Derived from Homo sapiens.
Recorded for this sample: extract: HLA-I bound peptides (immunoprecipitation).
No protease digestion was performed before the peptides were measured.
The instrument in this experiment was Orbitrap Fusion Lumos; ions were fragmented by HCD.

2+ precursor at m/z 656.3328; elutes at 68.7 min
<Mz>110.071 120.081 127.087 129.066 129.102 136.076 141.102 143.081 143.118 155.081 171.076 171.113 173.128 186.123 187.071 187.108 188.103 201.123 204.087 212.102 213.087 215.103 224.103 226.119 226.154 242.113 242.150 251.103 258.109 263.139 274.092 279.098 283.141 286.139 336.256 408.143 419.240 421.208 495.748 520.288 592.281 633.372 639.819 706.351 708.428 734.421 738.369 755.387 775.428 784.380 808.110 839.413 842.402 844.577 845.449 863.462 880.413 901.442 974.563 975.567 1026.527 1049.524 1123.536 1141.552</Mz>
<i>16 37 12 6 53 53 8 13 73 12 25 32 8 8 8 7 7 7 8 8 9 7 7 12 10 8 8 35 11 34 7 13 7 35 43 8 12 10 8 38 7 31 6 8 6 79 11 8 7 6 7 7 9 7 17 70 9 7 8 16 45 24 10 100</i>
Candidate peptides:
* AVDYETLTRPF [secure, 99%]
Modifications: none
Monoisotopic mass: 1310.6507 Da
Precursor error: +0.3 ppm
Matched intensity: 62%
Bonds covered: 8 of 10
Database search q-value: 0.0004
Stretches of unproven order: A1-V2, P10-F11
Fragment annotation: 120.081 [immonium F], 136.076 [immonium Y], 143.118 [a2], 171.113 [b2], 187.108 [int. VD-CO], 215.103 [int. VD], 251.103 [int. DY-CO], 263.139 [y2], 279.098 [int. DY], 286.139 [b3], 408.143 [int. DYE], 419.240 [y3], 520.288 [y4], 633.372 [y5], 734.421 [y6], 845.449 [y7-H2O], 863.462 [y7], 1026.527 [y8], 1049.524 [b9], 1123.536 [y9-H2O], 1141.552 [y9]